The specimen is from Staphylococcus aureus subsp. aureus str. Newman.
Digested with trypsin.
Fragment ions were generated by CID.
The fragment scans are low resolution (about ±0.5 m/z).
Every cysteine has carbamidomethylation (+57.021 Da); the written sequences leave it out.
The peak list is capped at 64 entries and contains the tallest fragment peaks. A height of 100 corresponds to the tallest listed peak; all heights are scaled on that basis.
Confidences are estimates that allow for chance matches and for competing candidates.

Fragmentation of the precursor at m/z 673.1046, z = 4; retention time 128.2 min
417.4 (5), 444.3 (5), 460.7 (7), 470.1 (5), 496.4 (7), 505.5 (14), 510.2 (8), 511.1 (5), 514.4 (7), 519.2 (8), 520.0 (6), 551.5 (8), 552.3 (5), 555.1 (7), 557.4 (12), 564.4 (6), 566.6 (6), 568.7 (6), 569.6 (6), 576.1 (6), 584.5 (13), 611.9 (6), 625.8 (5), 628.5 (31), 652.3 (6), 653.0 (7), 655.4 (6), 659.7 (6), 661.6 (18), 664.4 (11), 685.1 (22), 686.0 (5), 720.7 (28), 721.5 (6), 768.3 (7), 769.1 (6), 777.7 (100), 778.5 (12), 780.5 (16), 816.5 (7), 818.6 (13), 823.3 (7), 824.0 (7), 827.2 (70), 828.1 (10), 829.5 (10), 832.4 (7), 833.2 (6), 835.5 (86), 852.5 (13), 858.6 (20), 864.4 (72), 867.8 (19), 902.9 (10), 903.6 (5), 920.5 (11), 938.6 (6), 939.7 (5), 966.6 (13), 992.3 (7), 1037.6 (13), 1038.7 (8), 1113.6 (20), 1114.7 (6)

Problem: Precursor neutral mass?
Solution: It is 2688.389 Da, since (m/z − 1.00728) × 4 gives that value.

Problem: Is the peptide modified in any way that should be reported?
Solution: Yes. To report: a heavy SILAC label on R26.

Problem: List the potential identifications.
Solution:
1. VSGGLHGVGSSVVNALSQDLEVYVHR[+10.0083] - near certain, 99%

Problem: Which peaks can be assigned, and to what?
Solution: 777.7 is y13²⁺, 835.5 is y24³⁺, 864.4 is y25³⁺, 827.2 is y14²⁺, 628.5 is y10²⁺, 720.7 is y12²⁺, 685.1 is y11²⁺, 661.6 is b15²⁺, 1037.6 is b12, 920.5 is b11-H2O or y16²⁺, 519.2 is b12²⁺, 1038.7 is b12 isotope, 938.6 is b11, 625.8 is b14²⁺

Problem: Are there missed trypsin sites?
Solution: No.